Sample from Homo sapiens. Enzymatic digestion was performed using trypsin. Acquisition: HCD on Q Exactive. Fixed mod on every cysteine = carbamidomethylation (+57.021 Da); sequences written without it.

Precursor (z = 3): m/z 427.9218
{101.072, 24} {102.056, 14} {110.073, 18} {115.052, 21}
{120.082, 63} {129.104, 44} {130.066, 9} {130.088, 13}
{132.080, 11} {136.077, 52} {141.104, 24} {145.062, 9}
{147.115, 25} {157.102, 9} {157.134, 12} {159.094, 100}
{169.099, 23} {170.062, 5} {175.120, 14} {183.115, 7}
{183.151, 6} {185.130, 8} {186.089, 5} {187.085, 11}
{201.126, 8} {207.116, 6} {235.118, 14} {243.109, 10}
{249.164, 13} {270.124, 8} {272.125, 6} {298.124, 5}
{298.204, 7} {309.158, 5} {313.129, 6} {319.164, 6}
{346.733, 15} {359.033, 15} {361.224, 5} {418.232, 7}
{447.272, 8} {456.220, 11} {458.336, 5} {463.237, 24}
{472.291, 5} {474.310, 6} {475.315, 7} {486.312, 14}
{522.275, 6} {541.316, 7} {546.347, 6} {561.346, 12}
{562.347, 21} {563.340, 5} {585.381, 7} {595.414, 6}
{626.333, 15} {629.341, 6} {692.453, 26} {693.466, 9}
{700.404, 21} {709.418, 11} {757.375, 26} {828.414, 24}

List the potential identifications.
GGQALYPHVLVK
Est. probability: 99%

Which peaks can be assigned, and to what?
imm. Q (101.07) | imm. H (110.07) | b2 (115.05) | y1-H2O (129.10) | y1-NH3 (130.09) | imm. Y (136.08) | y1 (147.12) | b3 (243.11) | y5++ (298.20) | y6++ (346.73) | y4 (458.34) | int. PHVLV (546.35) | y6 (692.45)

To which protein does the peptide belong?
Heterogeneous nuclear ribonucleoprotein U-like protein 1 (HNRNPUL1, Q9BUJ2), residues 364 to 375.